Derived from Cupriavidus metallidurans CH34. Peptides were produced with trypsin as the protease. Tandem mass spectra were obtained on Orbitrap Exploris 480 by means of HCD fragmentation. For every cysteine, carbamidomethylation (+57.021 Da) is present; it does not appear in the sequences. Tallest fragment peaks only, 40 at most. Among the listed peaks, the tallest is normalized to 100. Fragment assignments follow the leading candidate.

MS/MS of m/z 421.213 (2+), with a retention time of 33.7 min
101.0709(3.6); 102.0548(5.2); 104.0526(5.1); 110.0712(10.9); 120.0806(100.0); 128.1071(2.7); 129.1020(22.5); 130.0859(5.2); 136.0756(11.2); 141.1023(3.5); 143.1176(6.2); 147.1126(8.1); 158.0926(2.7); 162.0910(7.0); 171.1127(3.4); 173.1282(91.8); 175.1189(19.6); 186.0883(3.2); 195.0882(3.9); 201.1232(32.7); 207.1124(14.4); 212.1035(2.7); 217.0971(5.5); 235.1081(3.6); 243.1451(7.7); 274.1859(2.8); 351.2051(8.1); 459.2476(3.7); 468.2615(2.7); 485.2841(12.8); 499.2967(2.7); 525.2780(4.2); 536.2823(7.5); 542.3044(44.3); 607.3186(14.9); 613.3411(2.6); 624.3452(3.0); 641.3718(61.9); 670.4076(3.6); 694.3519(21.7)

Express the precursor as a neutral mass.
M = (m/z − 1.00728) × 2 = 840.411 Da.

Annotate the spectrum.
147.1126  y1+
351.2051  y3+
536.2823  y5+
607.3186  y6+
694.3519  y7+
235.1081  b2+
129.1020  y1-H2O+
130.0859  y1-NH3+
217.0971  b2-H2O+
207.1124  a2+
101.0709  Q immonium
120.0806  F immonium

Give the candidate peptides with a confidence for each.
FSAGQGFK, 99%

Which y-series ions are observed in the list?
y1, y3, y5, y6 and y7.